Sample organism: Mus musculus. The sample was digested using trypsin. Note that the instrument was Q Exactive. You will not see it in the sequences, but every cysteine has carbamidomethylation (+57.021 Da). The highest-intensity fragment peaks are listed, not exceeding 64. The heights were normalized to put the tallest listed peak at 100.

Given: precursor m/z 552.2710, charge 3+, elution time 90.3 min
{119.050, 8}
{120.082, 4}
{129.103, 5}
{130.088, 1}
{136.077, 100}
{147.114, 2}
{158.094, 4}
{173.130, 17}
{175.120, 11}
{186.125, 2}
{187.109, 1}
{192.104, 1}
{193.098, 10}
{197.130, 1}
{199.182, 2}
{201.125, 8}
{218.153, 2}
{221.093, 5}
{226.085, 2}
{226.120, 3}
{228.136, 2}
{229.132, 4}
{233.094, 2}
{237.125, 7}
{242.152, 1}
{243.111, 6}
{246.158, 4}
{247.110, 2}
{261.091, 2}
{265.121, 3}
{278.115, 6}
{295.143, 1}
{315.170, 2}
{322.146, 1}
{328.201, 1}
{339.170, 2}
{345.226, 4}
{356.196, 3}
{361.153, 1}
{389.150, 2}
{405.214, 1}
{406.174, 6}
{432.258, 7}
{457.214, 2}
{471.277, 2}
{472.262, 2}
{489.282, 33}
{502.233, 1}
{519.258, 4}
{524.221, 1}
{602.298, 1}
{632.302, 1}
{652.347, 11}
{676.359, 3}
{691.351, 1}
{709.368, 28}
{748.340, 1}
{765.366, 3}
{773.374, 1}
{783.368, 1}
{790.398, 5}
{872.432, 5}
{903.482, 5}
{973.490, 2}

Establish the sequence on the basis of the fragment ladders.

Precursor at m/z 552.2710 and 3+, hence neutral mass 1653.791 Da.

y ions read from the C-terminal end; the starting point is water plus a proton (19.018):
y1 175.120: +156.102 = R
y2 246.158: +71.038 = A
y3 345.226: +99.068 = V
y4 432.258: +87.032 = S
y5 489.282: +57.024 = G
y6 652.347: +163.065 = Y
y7 709.368: +57.021 = G
y8 872.432: +163.064 = Y
y9 973.490: +101.058 = T
Step from the last y ion to MH+: 681.31 = an unread stretch

b ions, from the N-terminus, starting at a proton (1.007):
b2 278.115: +277.108 = tentatively N + Y, order unknown
b3 406.174: +128.059 = Q
b4 519.258: +113.084 = L/I
b6 783.368: +264.110 = tentatively T + Y, order unknown

Given the precursor mass, the b ion at 519.258 and the y ion at 973.490 break bonds that are 163.06 apart: Y

Result: <277.108>QLYTYGYGSVAR, incomplete where a mass is shown. Each L may be isoleucine.

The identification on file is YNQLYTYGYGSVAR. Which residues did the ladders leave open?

YN weighs 277.106, for the gap of 277.108.
The peptide's calculated mass is 1653.779 Da.

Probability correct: 99%
Assigned peaks:
mz,ion
136.08,immonium Y
158.09,y1-17
175.12,y1
187.11,int. SV
193.10,int. YG-28
221.09,int. YG
229.13,y2-17
237.13,int. YT-28
242.15,int. QL
243.11,int. NQ
246.16,y2
247.11,int. YT-18
261.09,b2-17
265.12,int. YT
278.12,b2
315.17,int. GSVA
328.20,y3-17
345.23,y3
356.20,int. NQL
389.15,b3-17
405.21,int. QLY
406.17,b3
432.26,y4
471.28,y5-18
472.26,y5-17
489.28,y5
502.23,b4-17
519.26,b4
652.35,y6
691.35,y7-18
709.37,y7
765.37,b6-18
783.37,b6
872.43,y8
973.49,y9